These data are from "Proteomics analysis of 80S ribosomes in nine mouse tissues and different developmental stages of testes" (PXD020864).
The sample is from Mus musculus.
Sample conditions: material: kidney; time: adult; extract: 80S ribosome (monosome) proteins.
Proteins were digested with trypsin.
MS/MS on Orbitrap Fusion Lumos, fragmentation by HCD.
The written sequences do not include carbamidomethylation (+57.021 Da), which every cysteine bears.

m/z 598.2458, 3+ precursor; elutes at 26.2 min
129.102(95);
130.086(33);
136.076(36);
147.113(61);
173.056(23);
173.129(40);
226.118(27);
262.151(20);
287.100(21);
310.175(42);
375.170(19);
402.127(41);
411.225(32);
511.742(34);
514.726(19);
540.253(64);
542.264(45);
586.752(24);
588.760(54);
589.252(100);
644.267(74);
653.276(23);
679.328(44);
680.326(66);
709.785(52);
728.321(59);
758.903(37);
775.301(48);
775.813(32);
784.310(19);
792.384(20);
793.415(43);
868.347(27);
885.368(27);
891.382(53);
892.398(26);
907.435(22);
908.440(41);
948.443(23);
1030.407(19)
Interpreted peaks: 262.151 [y2 +SR] | 728.321 [y6] | 891.382 [y7 +Y] | 514.726 [y8 2+ +H] | 586.752 [y10 2+ +GS] | 644.267 [y11 2+ +N(deam)] | 709.785 [y12 2+ +M] | 775.301 [y13 2+ +M] | 375.170 [b3 +DKM] | 226.118 [b2-H2O] | 136.076 [imm. Y]
Peptide call: DKMMN(deam)GSHYSYSESR
ID confidence: 0.98
Modified residues: deamidation on N5; Molecular formula: C73H109N21O28S2; Theoretical neutral mass: 1791.7192 Da; Mass error: -2.0 ppm; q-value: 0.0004; Source protein: Parkinson disease protein 7 homolog (Park7, Q99LX0); Residues: 131-145; Species: Mus musculus; Stretches of unproven order: D1-K2, G6-S7, S10-E13, S14-R15